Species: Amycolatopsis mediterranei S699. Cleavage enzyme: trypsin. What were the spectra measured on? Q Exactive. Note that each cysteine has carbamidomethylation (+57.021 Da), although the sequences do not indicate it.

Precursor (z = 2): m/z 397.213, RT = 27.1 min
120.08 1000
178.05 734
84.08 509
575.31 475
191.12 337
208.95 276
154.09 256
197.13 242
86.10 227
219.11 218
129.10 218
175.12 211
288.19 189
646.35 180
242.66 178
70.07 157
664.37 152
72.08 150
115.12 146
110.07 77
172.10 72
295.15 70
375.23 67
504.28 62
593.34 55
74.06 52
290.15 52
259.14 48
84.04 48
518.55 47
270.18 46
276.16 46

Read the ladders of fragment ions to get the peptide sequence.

Given a precursor m/z of 397.213 and a charge of 2+, the neutral mass equals 792.411 Da.

y series, read from the C-terminus, starting from water plus a proton (19.018):
y1 175.12: +156.10 = R
y2 276.16: +101.04 = T
y3 375.23: +99.07 = V
y4 504.28: +129.05 = E
y5 575.31: +71.03 = A
y6 646.35: +71.04 = A
Whole peptide (MH+) minus the last y ion: 147.07 = F

The b series goes from the N-terminus, and its starting value is a proton (1.007):
b2 219.11: +218.10 = a gap consistent with A + F
b3 290.15: +71.04 = A

The matched peptide reads FAAEVTR and has a calculated mass of 792.413 Da.

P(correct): 0.99
What each peak is:
y1	175.12
y2	276.16
y3	375.23
y4	504.28
y5	575.31
y6	646.35
b2	219.11
b3	290.15
y2-NH3	259.14
a2	191.12
Imm-V	72.08
Imm-T	74.06
Imm-E-H2O	84.04
Imm-F	120.08